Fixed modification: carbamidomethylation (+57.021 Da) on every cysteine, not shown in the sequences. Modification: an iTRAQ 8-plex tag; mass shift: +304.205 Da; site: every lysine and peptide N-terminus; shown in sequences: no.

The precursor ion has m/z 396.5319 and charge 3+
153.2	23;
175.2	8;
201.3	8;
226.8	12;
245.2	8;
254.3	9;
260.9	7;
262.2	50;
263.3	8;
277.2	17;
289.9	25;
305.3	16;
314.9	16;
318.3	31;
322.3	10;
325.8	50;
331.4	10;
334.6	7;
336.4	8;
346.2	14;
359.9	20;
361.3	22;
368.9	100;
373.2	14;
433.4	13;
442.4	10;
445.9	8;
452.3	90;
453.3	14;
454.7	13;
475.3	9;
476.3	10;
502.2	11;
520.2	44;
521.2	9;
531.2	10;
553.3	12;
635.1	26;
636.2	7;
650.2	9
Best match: FTDEESR
Confidence: 0.99
Other possibilities: -
PTMs: only the fixed ones; Molecular formula: C43[13C]7H78N13[15N]O19; Calculated monoisotopic mass: 1186.5773 Da; Precursor error: -2.9 ppm; Explained intensity: 53%; Stretches of unproven order: none
Peak labels: 368.9 y6^2; 452.3 b1; 262.2 y2; 520.2 y4; 318.3 y5^2; 635.1 y5; 453.3 b1+i; 373.2 y3-H2O; 553.3 b2; 521.2 y4+i; 245.2 y2-NH3; 175.2 y1; 260.9 y4^2; 636.2 y5+i

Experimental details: The sample comes from Rattus rattus. Sample details: material: INS-1E insulinoma cells; strain: INS-1E. For digestion, trypsin was used. Tandem mass spectra were obtained on LTQ Orbitrap Velos by means of CID fragmentation. MS2 resolution: low (0.5 m/z tolerance).